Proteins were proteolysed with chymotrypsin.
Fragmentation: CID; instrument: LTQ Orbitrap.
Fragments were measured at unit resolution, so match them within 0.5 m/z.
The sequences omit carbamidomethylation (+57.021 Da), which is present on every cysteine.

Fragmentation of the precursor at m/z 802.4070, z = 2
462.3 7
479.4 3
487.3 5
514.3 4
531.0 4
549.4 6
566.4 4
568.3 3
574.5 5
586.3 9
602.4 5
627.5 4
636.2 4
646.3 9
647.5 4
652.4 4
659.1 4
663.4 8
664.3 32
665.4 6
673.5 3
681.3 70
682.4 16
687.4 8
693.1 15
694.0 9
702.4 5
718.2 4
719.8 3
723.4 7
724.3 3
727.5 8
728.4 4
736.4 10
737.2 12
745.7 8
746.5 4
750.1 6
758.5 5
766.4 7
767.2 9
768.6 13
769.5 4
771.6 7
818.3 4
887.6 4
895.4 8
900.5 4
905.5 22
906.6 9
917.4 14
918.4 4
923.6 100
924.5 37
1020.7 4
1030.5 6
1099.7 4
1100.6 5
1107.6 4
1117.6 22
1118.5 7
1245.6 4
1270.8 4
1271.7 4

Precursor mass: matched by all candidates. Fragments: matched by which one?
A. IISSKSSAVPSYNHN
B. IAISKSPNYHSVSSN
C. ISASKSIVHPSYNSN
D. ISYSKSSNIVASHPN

Option C.

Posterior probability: 0.99
Peak assignments: 487.3 (b5+) | 574.5 (b6+) | 663.4 (y6-H2O+) | 664.3 (y6-NH3+) | 665.4 (y6-NH3+ isotope) | 681.3 (y6+) | 682.4 (y6+ isotope) | 687.4 (b7+) | 693.1 (b13++) | 736.4 (b14++) | 758.5 (a8+) | 768.6 (b8-H2O+) | 818.3 (y7+) | 905.5 (b9-H2O+) | 906.6 (b9-H2O+ isotope) | 917.4 (y8+) | 918.4 (y8+ isotope) | 923.6 (b9+) | 924.5 (b9+ isotope) | 1020.7 (b10+) | 1030.5 (y9+) | 1100.6 (y10-NH3+) | 1107.6 (b11+) | 1117.6 (y10+) | 1118.5 (y10+ isotope) | 1245.6 (y11+) | 1270.8 (b12+)